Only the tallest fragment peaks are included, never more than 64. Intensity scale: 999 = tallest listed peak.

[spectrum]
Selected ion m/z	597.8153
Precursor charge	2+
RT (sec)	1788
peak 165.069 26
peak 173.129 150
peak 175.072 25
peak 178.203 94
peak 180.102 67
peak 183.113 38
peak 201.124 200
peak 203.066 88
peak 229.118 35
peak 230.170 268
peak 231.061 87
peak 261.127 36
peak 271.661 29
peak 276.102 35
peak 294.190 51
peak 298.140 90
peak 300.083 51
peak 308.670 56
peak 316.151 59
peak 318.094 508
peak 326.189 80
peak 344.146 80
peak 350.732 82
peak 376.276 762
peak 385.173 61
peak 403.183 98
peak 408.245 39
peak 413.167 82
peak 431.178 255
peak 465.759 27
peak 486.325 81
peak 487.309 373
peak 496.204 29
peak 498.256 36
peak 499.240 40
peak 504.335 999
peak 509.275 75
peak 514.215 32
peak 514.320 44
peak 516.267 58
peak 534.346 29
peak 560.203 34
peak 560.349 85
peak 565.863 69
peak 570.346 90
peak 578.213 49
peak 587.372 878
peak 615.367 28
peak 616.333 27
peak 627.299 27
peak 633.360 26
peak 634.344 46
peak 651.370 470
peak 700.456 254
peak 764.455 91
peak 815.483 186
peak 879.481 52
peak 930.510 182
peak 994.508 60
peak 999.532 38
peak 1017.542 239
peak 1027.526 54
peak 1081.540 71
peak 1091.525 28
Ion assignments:
m/z 173.129: a2
m/z 175.072: internal SD-CO
m/z 183.113: b2-H2O
m/z 201.124: b2
m/z 203.066: internal SD
m/z 229.118: internal DL
m/z 230.170: whole tag
m/z 231.061: internal DD
m/z 261.127: internal LM[+15.9949]
m/z 276.102: internal M[+15.9949]Q
m/z 298.140: b3-H2O
m/z 300.083: internal SDD-H2O
m/z 316.151: b3
m/z 318.094: internal SDD
m/z 344.146: internal DDL
m/z 376.276: y1
m/z 403.183: a4
m/z 413.167: b4-H2O
m/z 431.178: b4
m/z 486.325: y2-H2O
m/z 487.309: y2-NH3
m/z 504.335: y2
m/z 587.372: y3-CH4SO
m/z 627.299: b6-CH4SO
m/z 633.360: y3-H2O
m/z 634.344: y3-NH3
m/z 651.370: y3
m/z 700.456: y4-CH4SO
m/z 764.455: y4
m/z 815.483: y5-CH4SO
m/z 879.481: y5
m/z 930.510: y6-CH4SO
m/z 994.508: y6
m/z 1017.542: y7-CH4SO
m/z 1081.540: y7
Candidate: ISDDLM[+15.9949]QK[+229.1629]
Certainty: 0.99
PTMs: oxidation on M6 and a TMT 6/10/11-plex tag on K8; Calculated monoisotopic mass: 1193.6165 Da; Mass error: -0.4 ppm; Cleavages seen: 7 of 7; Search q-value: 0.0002; Species: Mus musculus; Measured neutral mass: 1193.616 Da

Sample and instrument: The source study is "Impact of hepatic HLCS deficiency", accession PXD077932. Sample from Mus musculus. Conditions of this sample: run type: fraction series; material: liver; genotype: Hlcs floxed; time: 24 h fasted; tmt mix: eGFP-injected control and iCre-injected Hlcs liver knockout; fraction: 7. Proteins were cut into peptides with trypsin. How were the spectra acquired? On Orbitrap Fusion Lumos, using HCD.